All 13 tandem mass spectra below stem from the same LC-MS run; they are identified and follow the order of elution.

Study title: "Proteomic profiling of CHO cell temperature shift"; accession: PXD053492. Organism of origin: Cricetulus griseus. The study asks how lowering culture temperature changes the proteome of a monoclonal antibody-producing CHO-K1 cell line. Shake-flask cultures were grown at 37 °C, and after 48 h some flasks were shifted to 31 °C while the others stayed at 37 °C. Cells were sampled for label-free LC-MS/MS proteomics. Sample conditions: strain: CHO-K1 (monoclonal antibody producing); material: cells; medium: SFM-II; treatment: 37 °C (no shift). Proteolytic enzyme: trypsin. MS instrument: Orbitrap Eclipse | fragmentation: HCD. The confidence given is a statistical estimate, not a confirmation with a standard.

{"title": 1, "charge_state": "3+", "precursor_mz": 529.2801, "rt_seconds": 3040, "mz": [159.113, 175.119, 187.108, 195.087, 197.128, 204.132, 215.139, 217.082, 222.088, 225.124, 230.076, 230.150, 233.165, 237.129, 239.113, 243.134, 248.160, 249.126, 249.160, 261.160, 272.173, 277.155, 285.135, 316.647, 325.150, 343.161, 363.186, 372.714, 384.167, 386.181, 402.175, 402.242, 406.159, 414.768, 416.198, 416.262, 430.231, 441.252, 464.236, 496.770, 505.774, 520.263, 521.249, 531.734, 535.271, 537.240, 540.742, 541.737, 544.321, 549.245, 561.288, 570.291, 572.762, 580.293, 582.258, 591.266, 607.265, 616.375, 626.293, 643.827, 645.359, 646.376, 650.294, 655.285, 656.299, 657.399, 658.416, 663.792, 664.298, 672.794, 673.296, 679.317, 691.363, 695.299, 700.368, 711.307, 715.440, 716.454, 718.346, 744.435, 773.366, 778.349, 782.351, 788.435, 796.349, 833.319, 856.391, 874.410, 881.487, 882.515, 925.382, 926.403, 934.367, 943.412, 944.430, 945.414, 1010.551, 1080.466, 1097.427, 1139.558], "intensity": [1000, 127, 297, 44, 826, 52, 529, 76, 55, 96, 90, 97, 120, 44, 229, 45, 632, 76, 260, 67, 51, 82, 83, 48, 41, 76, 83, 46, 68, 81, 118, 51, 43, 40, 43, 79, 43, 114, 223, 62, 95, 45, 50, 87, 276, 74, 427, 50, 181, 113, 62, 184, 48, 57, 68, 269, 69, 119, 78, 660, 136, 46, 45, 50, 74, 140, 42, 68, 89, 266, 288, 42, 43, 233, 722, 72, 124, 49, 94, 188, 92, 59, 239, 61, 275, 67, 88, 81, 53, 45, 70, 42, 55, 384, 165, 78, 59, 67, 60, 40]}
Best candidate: SVIFEEHVDKINR
Match probability: 99%
Monoisotopic mass: 1584.8260 Da
Species: Cricetulus griseus
Observed mass: 1584.818 Da
Fragment ions: 159.11 [a2] | 175.12 [y1] | 187.11 [b2] | 402.24 [y3] | 406.16 [int FEE] | 441.25 [y7 2+] | 496.77 [y8-H2O 2+] | 505.77 [y8 2+] | 561.29 [y9-H2O 2+] | 570.29 [y9 2+] | 643.83 [y10 2+] | 645.36 [y5] | 691.36 [y11-H2O 2+] | 700.37 [y11 2+] | 744.44 [y6] | 881.49 [y7] | 1010.55 [y8] | 1139.56 [y9]
Likely also present: EIYTHFTC(+57.02)ATDTK/3 at m/z 529.57, with 243.13 [b2] | 248.16 [y2] | 363.19 [y3] | 464.24 [y4] | 535.27 [y5] | 695.30 [y6] | 796.35 [y7] | 943.41 [y8]

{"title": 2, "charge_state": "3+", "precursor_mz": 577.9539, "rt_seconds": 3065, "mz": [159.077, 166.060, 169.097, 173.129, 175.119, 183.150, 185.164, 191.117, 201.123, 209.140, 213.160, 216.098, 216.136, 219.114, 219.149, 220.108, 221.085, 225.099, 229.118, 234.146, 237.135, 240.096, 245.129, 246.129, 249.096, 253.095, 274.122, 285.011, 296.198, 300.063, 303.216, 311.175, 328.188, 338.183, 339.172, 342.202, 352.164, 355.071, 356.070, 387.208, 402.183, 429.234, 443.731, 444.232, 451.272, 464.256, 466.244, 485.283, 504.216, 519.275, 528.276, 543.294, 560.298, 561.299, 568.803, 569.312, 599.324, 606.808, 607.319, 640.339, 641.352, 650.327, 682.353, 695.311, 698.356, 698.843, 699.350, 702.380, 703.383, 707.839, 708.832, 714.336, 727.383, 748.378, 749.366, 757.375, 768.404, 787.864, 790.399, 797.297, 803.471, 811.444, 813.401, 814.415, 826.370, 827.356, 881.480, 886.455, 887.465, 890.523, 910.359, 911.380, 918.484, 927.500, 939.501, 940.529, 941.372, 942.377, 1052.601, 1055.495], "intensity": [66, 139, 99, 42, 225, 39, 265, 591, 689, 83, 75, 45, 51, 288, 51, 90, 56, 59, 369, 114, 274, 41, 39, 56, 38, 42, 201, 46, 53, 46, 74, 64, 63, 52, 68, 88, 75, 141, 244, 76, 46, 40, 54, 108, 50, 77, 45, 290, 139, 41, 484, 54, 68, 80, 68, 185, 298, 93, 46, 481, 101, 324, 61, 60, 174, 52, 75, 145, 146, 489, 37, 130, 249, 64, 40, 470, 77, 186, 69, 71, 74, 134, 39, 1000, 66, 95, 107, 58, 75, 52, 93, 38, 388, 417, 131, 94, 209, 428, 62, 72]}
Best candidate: AFVDSC(+57.02)LQLHEEKR
Match probability: 99%
Monoisotopic mass: 1730.8410 Da
Observed mass: 1730.840 Da
Fragment ions: 175.12 [y1] | 191.12 [a2] | 219.11 [b2] | 303.22 [y2] | 402.18 [int C(+57.02)LQ] | 543.29 [y4-H2O] | 561.30 [y4] | 606.81 [y9 2+] | 650.33 [y10 2+] | 698.36 [y5] | 698.84 [y11-H2O 2+] | 699.35 [y11-H2O 2+ isotope] | 707.84 [y11 2+] | 748.38 [y12-H2O 2+] | 757.38 [y12 2+] | 811.44 [y6] | 939.50 [y7] | 1052.60 [y8]
Likely also present: DIISQNPNVR/2 at m/z 578.31, with 229.12 [b2] | 342.20 [b3] | 429.23 [b4] | 485.28 [y4] | 599.32 [y5] | 727.38 [y6] | 814.42 [y7] | 927.50 [y8]

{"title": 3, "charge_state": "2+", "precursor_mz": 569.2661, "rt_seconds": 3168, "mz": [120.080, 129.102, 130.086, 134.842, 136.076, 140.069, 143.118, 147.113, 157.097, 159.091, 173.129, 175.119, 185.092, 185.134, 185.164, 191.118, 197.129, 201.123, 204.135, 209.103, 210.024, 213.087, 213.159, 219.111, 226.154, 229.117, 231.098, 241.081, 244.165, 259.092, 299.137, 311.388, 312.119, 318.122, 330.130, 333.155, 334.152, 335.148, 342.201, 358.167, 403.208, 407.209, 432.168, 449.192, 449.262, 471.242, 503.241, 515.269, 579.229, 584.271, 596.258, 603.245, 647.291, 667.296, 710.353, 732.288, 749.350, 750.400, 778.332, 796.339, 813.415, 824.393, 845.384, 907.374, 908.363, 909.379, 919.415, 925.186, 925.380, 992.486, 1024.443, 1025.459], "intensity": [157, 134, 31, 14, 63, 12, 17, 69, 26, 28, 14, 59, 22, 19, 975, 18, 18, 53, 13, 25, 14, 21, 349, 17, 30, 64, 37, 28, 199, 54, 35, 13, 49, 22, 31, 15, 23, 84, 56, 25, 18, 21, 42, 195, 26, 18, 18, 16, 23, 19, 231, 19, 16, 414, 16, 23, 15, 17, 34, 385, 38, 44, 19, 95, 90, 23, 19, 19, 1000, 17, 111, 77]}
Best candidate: LVEEAFNC(+57.02)R
Match probability: 90%
Monoisotopic mass: 1136.5284 Da
Observed mass: 1136.518 Da
Fragment ions: 120.08 [imm F] | 175.12 [y1] | 185.16 [a2] | 191.12 [int AF-CO] | 201.12 [int VE-CO] | 213.16 [b2] | 219.11 [int AF] | 229.12 [int VE] | 231.10 [int EE-CO] | 241.08 [int EE-H2O] | 259.09 [int EE] | 312.12 [int EEA-H2O] | 318.12 [y2-NH3] | 330.13 [int EEA] | 333.16 [int AFN] | 334.15 [y5 2+] | 335.15 [y2] | 342.20 [b3] | 432.17 [y3-NH3] | 449.19 [y3] | 471.24 [b4] | 579.23 [y4-NH3] | 596.26 [y4] | 667.30 [y5] | 778.33 [y6-H2O] | 796.34 [y6] | 907.37 [y7-H2O] | 925.38 [y7] | 1024.44 [y8]

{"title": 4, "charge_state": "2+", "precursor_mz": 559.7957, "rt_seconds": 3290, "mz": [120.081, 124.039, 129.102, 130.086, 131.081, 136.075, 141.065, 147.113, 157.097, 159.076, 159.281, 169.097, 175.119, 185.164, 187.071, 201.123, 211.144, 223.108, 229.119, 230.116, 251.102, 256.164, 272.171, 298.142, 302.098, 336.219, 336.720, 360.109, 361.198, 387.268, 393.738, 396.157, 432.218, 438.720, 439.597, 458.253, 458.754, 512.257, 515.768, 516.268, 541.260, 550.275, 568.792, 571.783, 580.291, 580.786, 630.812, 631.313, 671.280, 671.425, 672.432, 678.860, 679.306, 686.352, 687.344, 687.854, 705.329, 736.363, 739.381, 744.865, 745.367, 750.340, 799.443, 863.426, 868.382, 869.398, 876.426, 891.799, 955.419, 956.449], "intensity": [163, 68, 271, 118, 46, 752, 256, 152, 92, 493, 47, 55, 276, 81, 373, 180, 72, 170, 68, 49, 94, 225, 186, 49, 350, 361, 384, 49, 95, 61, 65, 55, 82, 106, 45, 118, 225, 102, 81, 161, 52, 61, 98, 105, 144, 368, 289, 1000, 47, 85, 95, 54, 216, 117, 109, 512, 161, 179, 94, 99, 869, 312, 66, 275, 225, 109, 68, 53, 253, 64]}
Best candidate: VGVLAANM(+15.99)EAK
Match probability: 90%
Monoisotopic mass: 1117.5801 Da
Species: Cricetulus griseus
Observed mass: 1117.577 Da
Fragment ions: 129.10 [a2] | 130.09 [y1-NH3] | 147.11 [y1] | 157.10 [b2] | 201.12 [y2-NH3] | 256.16 [b3] | 432.22 [y8 2+] | 679.31 [y6] | 750.34 [y7] | 863.43 [y8]

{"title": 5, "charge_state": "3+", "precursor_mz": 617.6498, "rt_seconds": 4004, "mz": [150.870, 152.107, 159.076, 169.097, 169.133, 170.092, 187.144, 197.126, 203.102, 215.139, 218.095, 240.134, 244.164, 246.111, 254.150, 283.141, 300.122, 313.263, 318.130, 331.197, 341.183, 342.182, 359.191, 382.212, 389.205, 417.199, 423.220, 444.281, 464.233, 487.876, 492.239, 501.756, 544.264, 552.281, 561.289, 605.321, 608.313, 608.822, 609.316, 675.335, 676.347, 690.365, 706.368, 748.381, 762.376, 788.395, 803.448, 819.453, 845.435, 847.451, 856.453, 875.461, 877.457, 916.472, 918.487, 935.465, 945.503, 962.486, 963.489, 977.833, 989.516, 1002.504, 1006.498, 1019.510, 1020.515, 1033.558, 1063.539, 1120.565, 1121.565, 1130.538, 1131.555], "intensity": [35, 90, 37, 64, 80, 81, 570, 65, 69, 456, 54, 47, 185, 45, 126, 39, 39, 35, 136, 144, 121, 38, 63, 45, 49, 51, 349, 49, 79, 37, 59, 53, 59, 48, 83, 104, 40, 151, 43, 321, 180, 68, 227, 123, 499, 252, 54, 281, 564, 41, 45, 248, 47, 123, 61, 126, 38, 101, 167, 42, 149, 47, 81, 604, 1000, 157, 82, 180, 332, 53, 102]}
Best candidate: KLGESC(+57.02)LFAPANVTSEK
Match probability: 90%
Monoisotopic mass: 1849.9244 Da
Species: Cricetulus griseus
Observed mass: 1849.928 Da
Fragment ions: 423.22 [y8 2+] | 464.23 [y4] | 552.28 [b10 2+] | 748.38 [y7] | 788.40 [b7] | 845.44 [y8] | 916.47 [y9] | 935.47 [b8] | 1006.50 [b9] | 1063.54 [y10]

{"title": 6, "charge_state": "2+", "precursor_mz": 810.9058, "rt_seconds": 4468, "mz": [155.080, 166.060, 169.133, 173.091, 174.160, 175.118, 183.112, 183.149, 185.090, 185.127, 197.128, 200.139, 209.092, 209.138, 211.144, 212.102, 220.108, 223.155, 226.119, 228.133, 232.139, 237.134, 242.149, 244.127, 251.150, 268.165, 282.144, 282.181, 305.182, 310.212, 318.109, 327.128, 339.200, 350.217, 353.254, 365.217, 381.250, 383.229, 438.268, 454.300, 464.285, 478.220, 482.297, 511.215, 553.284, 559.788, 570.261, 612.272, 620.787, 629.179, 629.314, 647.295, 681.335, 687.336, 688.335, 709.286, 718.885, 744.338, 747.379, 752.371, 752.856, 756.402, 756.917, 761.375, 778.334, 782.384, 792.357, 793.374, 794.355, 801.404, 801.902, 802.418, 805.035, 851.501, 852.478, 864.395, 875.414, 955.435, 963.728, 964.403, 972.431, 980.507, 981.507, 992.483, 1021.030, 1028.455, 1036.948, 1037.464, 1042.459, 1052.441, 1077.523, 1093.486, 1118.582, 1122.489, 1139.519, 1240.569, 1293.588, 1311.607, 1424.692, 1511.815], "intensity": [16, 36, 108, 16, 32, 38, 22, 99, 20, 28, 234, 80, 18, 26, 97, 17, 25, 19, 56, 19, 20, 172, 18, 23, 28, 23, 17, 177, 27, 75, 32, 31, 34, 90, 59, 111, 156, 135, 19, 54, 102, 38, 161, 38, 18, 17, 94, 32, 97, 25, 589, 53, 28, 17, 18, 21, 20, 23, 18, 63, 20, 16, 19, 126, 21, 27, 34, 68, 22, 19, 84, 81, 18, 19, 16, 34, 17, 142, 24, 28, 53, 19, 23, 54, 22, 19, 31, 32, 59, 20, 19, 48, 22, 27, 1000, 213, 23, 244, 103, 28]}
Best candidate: VPIATPSPNDPWNGR
Match probability: 99%
Monoisotopic mass: 1619.8056 Da
Observed mass: 1619.797 Da
Fragment ions: 155.08 [int AT-H2O] | 169.13 [a2] | 173.09 [int AT] | 175.12 [y1] | 183.15 [int PI-CO] | 185.09 [int PS] | 185.13 [int IA] | 197.13 [b2] | 211.14 [int PI] | 212.10 [int PN] | 232.14 [y2] | 282.14 [int PSP] | 282.18 [int PIA] | 310.21 [b3] | 327.13 [int PND] | 353.25 [a4] | 381.25 [b4] | 383.23 [int PIAT] | 454.30 [a5] | 464.29 [b5-H2O] | 478.22 [y8 2+] | 482.30 [b5] | 511.22 [int PSPND] | 570.26 [y10 2+] | 612.27 [y11-NH3 2+] | 620.79 [y11 2+] | 629.31 [y5] | 647.30 [y12-H2O 2+] | 744.34 [y6] | 752.37 [y14-H2O 2+] | 752.86 [y14-NH3 2+] | 761.38 [y14 2+] | 801.90 [prec-H2O 2+] | 955.44 [y8] | 1042.46 [y9] | 1122.49 [y10-NH3] | 1139.52 [y10] | 1240.57 [y11] | 1293.59 [y12-H2O] | 1311.61 [y12] | 1424.69 [y13]

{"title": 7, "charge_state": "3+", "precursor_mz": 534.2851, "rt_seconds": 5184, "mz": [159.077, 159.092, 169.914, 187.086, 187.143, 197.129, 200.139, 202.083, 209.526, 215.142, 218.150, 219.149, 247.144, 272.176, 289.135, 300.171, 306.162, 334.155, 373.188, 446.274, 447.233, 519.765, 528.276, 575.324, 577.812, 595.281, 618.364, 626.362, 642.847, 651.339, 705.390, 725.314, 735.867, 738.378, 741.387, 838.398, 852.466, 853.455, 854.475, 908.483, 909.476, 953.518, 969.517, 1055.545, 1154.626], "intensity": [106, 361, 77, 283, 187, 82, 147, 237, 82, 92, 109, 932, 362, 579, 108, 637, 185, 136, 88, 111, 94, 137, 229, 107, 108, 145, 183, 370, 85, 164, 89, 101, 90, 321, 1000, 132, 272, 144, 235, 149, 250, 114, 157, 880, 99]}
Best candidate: IWFVSNIDGTHIAK
Match probability: 99%
Monoisotopic mass: 1599.8409 Da
Observed mass: 1599.833 Da
Fragment ions: 159.08 [int GT] | 159.09 [imm W] | 200.14 [y2-H2O] | 202.08 [int SN] | 218.15 [y2] | 219.15 [int FV-CO] | 247.14 [int FV] | 272.18 [a2] | 300.17 [b2] | 306.16 [int WF-CO] | 334.16 [int WF] | 447.23 [b3] | 519.77 [y10-NH3 2+] | 528.28 [y10 2+] | 577.81 [y11 2+] | 626.36 [y6] | 651.34 [y12 2+] | 735.87 [y13-NH3 2+] | 741.39 [y7] | 854.48 [y8] | 1055.55 [y10] | 1154.63 [y11]

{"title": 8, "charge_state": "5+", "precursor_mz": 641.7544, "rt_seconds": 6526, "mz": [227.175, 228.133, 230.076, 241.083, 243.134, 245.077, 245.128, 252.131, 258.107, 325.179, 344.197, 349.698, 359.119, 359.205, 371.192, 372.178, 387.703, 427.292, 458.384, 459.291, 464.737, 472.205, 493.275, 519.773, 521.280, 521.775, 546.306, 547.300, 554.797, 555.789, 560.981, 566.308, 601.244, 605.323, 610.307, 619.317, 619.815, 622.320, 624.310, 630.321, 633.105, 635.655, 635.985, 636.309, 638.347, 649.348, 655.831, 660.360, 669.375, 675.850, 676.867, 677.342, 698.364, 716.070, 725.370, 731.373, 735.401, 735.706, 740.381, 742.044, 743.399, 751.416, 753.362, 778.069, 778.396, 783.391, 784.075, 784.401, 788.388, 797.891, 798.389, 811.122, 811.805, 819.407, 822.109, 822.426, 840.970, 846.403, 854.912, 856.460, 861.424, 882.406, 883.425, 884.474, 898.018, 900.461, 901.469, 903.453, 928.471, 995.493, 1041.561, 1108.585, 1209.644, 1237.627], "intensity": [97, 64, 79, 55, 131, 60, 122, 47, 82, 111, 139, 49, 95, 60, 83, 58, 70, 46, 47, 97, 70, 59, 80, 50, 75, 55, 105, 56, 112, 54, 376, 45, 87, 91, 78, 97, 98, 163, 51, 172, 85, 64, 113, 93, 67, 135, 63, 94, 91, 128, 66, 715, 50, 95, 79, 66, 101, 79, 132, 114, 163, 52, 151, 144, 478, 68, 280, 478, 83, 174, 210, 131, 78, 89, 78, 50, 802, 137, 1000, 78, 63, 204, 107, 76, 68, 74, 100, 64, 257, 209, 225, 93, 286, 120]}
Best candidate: LREFMPPGLQELIPFVKPAPIDQEPSKK
Match probability: 90%
Monoisotopic mass: 3203.7417 Da
Species: Cricetulus griseus
Observed mass: 3203.736 Da
Fragment ions: 344.20 [int PFV] | 349.70 [y6-H2O 2+] | 371.19 [int LQE] | 387.70 [b6 2+] | 459.29 [y4] | 464.74 [b8 2+] | 493.28 [int PPGLQ] | 521.28 [b9 2+] | 546.31 [b4] | 560.98 [y15 3+] | 605.32 [y11 2+] | 622.32 [int PPGLQE] | 638.35 [prec-NH3 5+] | 649.35 [a5] | 660.36 [y12-H2O 2+] | 669.38 [y12 2+] | 677.34 [b5] | 811.12 [y22 3+] | 840.97 [y15 2+] | 928.47 [b8] | 1041.56 [b9] | 1209.64 [y11]
Likely also present: TLNDELEIIEGMKFDR/3 at m/z 641.65, with 882.41 [y7] | 995.49 [y8] | 1108.59 [y9] | 1237.63 [y10]

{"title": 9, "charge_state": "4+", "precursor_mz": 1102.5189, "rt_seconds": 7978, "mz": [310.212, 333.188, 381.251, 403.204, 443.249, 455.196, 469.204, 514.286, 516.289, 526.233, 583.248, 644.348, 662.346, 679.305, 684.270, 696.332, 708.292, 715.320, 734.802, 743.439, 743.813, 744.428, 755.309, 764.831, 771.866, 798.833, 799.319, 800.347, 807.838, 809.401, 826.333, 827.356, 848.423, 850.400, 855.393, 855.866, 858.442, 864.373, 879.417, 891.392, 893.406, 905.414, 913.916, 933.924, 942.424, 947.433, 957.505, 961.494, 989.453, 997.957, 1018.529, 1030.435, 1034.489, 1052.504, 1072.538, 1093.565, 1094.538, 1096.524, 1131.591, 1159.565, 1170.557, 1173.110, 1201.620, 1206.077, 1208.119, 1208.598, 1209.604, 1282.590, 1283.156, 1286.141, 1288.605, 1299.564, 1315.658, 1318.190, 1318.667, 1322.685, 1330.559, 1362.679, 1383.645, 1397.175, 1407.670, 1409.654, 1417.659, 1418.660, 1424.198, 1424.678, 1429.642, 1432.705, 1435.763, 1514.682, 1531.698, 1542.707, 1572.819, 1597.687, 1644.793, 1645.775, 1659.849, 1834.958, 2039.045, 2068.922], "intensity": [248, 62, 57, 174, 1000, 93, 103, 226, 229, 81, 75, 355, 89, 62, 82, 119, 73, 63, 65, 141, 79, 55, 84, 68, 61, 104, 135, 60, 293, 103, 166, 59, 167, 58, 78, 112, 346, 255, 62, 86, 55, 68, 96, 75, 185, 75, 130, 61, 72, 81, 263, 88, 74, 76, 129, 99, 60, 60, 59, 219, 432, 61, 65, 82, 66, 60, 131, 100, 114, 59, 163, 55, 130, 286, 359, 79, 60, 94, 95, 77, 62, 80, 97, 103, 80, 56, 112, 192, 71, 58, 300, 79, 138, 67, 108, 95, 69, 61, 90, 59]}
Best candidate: QISHTEMEHEVAC(+57.02)LDITPLGDSNGLSPLC(+57.02)AIGLWTDISAR
Match probability: 90%
Monoisotopic mass: 4406.0981 Da
Species: Cricetulus griseus
Observed mass: 4406.046 Da
Fragment ions: 333.19 [y3] | 662.35 [y6] | 679.31 [b6-NH3] | 696.33 [b6] | 848.42 [y7] | 947.43 [b16 2+] | 997.96 [b17 2+] | 1018.53 [y9] | 1362.68 [y12] | 1409.65 [b26-NH3 2+] | 1514.68 [b28-NH3 2+] | 1572.82 [y14] | 1659.85 [y15]
Likely also present: QAPGGHELSC(+57.02)DFWELVGLAPAGGADNLINEESDVDVQLNNR/4 at m/z 1102.52, with 403.20 [y3] | 516.29 [y4] | 644.35 [y5] | 858.44 [y7] | 957.51 [y8] | 1072.54 [y9] | 1159.57 [y10] | 1288.61 [y11] | 1417.66 [y12] | 1531.70 [y13]

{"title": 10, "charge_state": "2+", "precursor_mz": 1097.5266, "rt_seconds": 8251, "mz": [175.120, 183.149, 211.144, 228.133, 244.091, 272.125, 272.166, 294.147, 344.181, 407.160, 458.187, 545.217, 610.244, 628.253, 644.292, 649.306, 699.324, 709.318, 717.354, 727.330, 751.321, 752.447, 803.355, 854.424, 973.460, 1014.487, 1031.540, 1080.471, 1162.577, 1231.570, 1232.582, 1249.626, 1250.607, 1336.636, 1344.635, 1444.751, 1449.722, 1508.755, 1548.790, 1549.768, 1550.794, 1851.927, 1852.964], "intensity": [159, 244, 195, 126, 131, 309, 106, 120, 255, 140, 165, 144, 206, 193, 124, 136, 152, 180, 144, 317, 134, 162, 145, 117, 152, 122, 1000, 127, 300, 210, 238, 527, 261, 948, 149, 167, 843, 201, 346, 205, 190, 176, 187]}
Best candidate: DGVADSTVLSSMPC(+57.02)LLMELR
Match probability: 99%
Monoisotopic mass: 2193.0480 Da
Observed mass: 2193.039 Da
Fragment ions: 175.12 [y1] | 228.13 [int GVA] | 272.13 [b3] | 458.19 [b5] | 545.22 [b6] | 628.25 [b7-H2O] | 727.33 [b8-H2O] | 1014.49 [b11-H2O] | 1031.54 [y8] | 1162.58 [y9] | 1232.58 [y10-NH3] | 1249.63 [y10] | 1336.64 [y11] | 1449.72 [y12] | 1548.79 [y13] | 1851.93 [y16]

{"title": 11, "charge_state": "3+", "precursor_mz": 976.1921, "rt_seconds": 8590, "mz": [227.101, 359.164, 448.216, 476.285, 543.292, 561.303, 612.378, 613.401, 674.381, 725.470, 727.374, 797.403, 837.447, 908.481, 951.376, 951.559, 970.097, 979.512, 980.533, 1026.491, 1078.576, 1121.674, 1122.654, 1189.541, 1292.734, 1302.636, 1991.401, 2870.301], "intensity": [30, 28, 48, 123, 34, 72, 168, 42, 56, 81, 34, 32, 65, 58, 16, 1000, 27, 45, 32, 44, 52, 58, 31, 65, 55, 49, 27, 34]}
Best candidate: TGAFALLYAAVQEVEAGNGIPELPQLVR
Match probability: 90%
Monoisotopic mass: 2925.5600 Da
Observed mass: 2925.554 Da
Fragment ions: 227.10 [int PE] | 359.16 [b4-H2O] | 448.22 [b5] | 476.29 [y8 2+] | 543.29 [b6-H2O] | 561.30 [b6] | 612.38 [y5] | 674.38 [b7] | 725.47 [y6] | 837.45 [b8] | 908.48 [b9] | 951.56 [y8] | 979.51 [b10] | 1078.58 [b11] | 1121.67 [y10] | 1292.73 [y12]

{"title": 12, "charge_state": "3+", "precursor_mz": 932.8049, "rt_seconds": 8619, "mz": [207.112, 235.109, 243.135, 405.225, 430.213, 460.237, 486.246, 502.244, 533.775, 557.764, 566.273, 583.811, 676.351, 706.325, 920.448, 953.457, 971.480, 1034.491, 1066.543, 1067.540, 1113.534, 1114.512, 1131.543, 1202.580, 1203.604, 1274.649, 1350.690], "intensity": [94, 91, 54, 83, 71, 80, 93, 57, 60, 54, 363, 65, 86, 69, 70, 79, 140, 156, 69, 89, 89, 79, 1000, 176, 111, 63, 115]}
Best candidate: YAETLFDILVAGGMLAPGGTLADDVMR
Match probability: 90%
Monoisotopic mass: 2795.3874 Da
Observed mass: 2795.393 Da
Fragment ions: 207.11 [a2] | 235.11 [b2] | 405.23 [y3] | 502.24 [y4-H2O] | 557.76 [y11-NH3 2+] | 566.27 [y11 2+] | 920.45 [y8] | 953.46 [b8] | 1034.49 [y10] | 1066.54 [b9] | 1067.54 [b9 isotope] | 1113.53 [y11-H2O] | 1114.51 [y11-NH3] | 1131.54 [y11] | 1202.58 [y12] | 1350.69 [b13]

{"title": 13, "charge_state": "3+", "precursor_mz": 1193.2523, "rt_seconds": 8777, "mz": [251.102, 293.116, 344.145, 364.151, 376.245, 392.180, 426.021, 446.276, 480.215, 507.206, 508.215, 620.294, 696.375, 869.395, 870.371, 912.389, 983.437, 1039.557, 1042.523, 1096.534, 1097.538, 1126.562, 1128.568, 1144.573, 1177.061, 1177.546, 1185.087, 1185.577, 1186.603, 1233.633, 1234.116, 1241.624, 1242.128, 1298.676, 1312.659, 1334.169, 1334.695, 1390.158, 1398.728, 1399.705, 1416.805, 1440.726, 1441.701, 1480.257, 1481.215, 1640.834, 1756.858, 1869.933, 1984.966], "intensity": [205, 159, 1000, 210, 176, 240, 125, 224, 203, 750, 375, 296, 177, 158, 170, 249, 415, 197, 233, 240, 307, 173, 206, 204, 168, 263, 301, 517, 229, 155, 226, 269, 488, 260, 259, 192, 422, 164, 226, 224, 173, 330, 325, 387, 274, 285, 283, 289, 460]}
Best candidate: DIDYIYEALLNTAVDIDSLEANSHLDEVWIK
Match probability: 90%
Monoisotopic mass: 3576.7512 Da
Observed mass: 3576.735 Da
Fragment ions: 344.15 [b3] | 364.15 [int YEA] | 392.18 [int IDY] | 446.28 [y3] | 507.21 [b4] | 620.29 [b5] | 912.39 [b7] | 983.44 [b8] | 1039.56 [y8] | 1096.53 [b9] | 1097.54 [b9 isotope] | 1185.09 [y21 2+] | 1241.62 [y22 2+] | 1242.13 [y22 2+ isotope] | 1440.73 [y12] | 1640.83 [y14]